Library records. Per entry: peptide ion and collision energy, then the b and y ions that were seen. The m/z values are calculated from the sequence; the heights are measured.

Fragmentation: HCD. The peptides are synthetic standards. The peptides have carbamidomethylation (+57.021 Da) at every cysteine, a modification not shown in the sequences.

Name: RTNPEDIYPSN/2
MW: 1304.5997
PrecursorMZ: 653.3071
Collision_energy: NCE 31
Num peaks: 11
133.061 9 y1
220.093 19 y2
317.146 92 y3
357.164 2 b6^2
372.199 5 b3
480.209 10 y4
598.294 4 b5
713.321 40 b6
826.405 39 b7
989.469 100 b8
1173.553 5 b10

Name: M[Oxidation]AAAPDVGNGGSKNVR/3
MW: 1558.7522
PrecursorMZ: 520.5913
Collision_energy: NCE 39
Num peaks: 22
175.119 61 y1
219.080 89 b2
274.187 10 y2
290.117 51 b3
359.204 19 y7^2
361.154 18 b4
388.230 13 y3
416.225 14 y8^2
444.736 23 y9^2
494.270 28 y10^2
516.325 9 y4
551.784 16 y11^2
600.310 57 y12^2
603.357 8 y5
635.829 17 y13^2
660.379 32 y6
717.400 61 y7
831.443 27 y8
888.465 100 y9
987.533 37 y10
1102.560 33 y11
1199.613 8 y12

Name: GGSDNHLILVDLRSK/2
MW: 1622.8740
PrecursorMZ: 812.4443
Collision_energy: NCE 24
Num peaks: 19
234.145 2 y2
390.246 5 y3
503.330 100 y4
568.211 20 b6
597.372 9 y10^2
618.357 30 y5
654.393 40 y11^2
681.295 39 b7
695.875 15 b13^2
717.425 15 y6
739.392 10 b14^2
755.423 4 y13^2
794.379 61 b8
830.509 58 y7
907.463 14 b9
943.594 47 y8
1006.532 23 b10
1056.678 20 y9
1121.559 72 b11

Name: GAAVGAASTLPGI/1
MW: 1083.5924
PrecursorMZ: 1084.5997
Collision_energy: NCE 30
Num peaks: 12
129.066 2 b2
189.123 2 y2
200.103 17 b3
286.176 100 y3
299.171 35 b4
356.193 10 b5
399.260 21 y4
427.230 46 b6
498.267 92 b7
585.299 19 b8
686.347 13 b9
799.431 17 b10

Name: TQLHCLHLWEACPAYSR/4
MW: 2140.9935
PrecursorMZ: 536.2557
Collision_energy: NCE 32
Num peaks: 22
175.119 10 y1
230.114 15 b2
262.151 8 y2
297.156 36 y5^2
343.198 4 b3
377.171 2 y6^2
425.214 53 y3
440.217 3 b10^3
445.719 14 b7^2
480.257 4 b4
496.251 29 y4
502.261 15 b8^2
593.304 100 y5
595.300 24 b9^2
640.287 2 b5
659.822 49 b10^2
695.340 43 b11^2
753.371 6 b6
775.356 8 b12^2
890.430 9 b7
1003.514 10 b8
1189.594 1 b9

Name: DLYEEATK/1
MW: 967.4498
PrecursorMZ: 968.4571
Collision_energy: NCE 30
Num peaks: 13
147.113 17 y1
229.118 50 b2
248.160 48 y2
319.198 100 y3
392.182 63 b3
448.240 74 y4
521.224 57 b4
577.283 51 y5
650.267 51 b5
721.304 32 b6
740.346 44 y6
822.352 13 b7
853.430 23 y7

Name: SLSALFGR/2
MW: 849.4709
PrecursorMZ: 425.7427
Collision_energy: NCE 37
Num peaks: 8
175.119 26 y1
201.123 30 b2
232.140 14 y2
288.155 5 b3
379.209 34 y3
492.293 31 y4
563.330 23 y5
650.362 100 y6

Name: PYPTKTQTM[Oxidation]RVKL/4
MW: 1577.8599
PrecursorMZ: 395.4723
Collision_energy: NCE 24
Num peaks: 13
132.102 3 y1
260.197 2 y2
261.123 16 b2
331.523 1 y8^3
382.228 2 y6^2
407.904 1 y10^3
440.255 100 y11^3
446.258 2 y7^2
494.610 13 y12^3
496.781 7 y8^2
560.829 6 y9^2
611.353 10 y10^2
659.879 5 y11^2

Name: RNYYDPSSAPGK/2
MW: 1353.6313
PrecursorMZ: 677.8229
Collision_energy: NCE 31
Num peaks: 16
147.113 10 y1
204.134 12 y2
301.187 100 y3
372.224 9 y4
405.182 1 b6^2
434.215 1 b3
459.256 3 y5
546.288 1 y6
597.278 4 b4
643.341 39 y7
712.305 95 b5
758.368 1 y8
896.390 4 b7
983.422 12 b8
1054.459 55 b9
1208.533 4 b11

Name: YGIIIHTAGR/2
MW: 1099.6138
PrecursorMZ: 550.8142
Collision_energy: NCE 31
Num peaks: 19
175.119 6 y1
221.092 21 b2
232.140 3 y2
271.146 19 y5^2
303.178 7 y3
327.688 14 y6^2
334.176 59 b3
384.230 30 y7^2
404.225 31 y4
440.772 18 y8^2
447.260 21 b4
469.283 24 y9^2
541.284 100 y5
560.344 2 b5
654.368 100 y6
697.403 5 b6
767.452 60 y7
880.536 7 y8
937.558 11 y9

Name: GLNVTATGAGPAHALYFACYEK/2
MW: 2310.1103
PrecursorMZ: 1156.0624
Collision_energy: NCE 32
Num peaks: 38
147.113 15 y1
171.113 22 b2
276.155 13 y2
285.156 100 b3
384.224 24 b4
439.219 37 y3
485.272 23 b5
556.309 15 b6
599.249 47 y4
657.357 13 b7
670.286 35 y5
763.858 13 y13^2
817.355 42 y6
827.888 22 y15^2
842.437 6 b10
878.412 21 y16^2
913.930 13 y17^2
939.489 6 b11
964.454 35 y18^2
980.418 42 y7
1010.527 9 b12
1013.988 12 y19^2
1071.010 9 y20^2
1093.502 29 y8
1147.585 42 b13
1164.539 45 y9
1218.623 17 b14
1301.598 36 y10
1331.707 23 b15
1372.635 6 y11
1469.688 31 y12
1494.770 9 b16
1526.710 67 y13
1597.747 21 y14
1654.768 49 y15
1755.816 45 y16
1826.853 24 y17
1927.901 24 y18

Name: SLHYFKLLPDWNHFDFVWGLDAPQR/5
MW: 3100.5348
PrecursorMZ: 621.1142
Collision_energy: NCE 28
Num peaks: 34
175.119 10 y1
200.619 25 y3^2
201.123 10 b2
236.137 4 y4^2
303.178 7 y2
338.182 14 b3
350.193 3 y6^2
400.230 84 y3
445.250 3 b7^2
471.267 50 y4
501.246 6 b4
501.792 9 b8^2
586.294 100 y5
607.832 2 b10^2
638.649 31 b15^3
648.314 3 b5
687.672 31 b16^3
699.378 11 y6
720.695 5 b17^3
756.400 31 y7
757.893 2 b12^2
776.409 4 b6
782.721 5 b18^3
801.729 31 b19^3
826.423 5 b13^2
889.493 6 b7
899.957 2 b14^2
942.479 3 y8
957.470 9 b15^2
1002.577 11 b8
1031.005 29 b16^2
1080.539 33 b17^2
1173.578 3 b18^2
1202.089 7 b19^2